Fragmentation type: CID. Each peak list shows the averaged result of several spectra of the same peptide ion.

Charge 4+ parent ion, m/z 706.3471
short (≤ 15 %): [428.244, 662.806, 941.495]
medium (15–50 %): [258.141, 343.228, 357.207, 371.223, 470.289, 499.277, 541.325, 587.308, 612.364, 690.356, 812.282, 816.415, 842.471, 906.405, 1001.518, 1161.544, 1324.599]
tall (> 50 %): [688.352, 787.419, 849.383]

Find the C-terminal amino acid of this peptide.
The residue is lysine (K).

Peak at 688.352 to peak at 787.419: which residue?
That is a gap of 99.067, so it matches valine (V) (residue mass 99.068).

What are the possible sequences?
ISGLVAAQEAANPFEYC[+57.0215]DVVTTTTHK
Assignment confidence: 0.99

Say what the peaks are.
b3	258.141
a4	343.228
internal-SGLV	357.207
b4	371.223
b5	470.289
b6	541.325
y5	587.308
b7	612.364
y11^2	662.806
y6	688.352
y7	787.419
internal-PFEYC[+57.0215]D	812.282
y14^2	849.383
y15^2	906.405
y9	1001.518
y10	1161.544
y11	1324.599

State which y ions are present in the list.
y5, y6, y7, y9, y10, y11, y14 and y15.